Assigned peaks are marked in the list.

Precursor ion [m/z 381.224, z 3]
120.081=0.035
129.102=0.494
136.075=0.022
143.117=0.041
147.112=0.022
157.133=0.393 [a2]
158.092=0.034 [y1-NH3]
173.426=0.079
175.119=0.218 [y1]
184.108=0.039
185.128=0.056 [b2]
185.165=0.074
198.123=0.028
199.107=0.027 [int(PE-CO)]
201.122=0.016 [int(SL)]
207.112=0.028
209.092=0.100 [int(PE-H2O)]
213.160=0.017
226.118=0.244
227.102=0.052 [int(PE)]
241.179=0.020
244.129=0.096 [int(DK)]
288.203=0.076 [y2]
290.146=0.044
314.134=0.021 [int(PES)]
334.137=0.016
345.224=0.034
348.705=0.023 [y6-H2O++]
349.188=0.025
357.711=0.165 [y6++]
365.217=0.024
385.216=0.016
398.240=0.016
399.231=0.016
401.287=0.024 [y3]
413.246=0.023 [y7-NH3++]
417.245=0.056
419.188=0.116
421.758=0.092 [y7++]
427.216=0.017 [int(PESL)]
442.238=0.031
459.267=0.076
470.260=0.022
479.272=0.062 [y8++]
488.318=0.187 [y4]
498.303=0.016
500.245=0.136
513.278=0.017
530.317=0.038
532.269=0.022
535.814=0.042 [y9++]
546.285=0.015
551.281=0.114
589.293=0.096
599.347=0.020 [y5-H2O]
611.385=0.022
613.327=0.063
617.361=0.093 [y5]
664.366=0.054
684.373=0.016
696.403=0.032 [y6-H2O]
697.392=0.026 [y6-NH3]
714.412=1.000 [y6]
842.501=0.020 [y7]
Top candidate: ALDKPESLIR (confidence 0.99)
Mods: none; Matched intensity: 57%; Backbone bonds with an ion: 9 of 9; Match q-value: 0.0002; Protein match: dTDP-glucose 4,6-dehydratase (rfbB, C0CU74); Precursor neutral mass: 1140.650 Da

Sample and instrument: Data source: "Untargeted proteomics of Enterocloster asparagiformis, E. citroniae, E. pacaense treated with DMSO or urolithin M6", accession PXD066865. Sample conditions: material: cell lysate; treatment: vehicle (DMSO); time: 4 h. Protein cleavage by trypsin. MS/MS acquired on Orbitrap Fusion.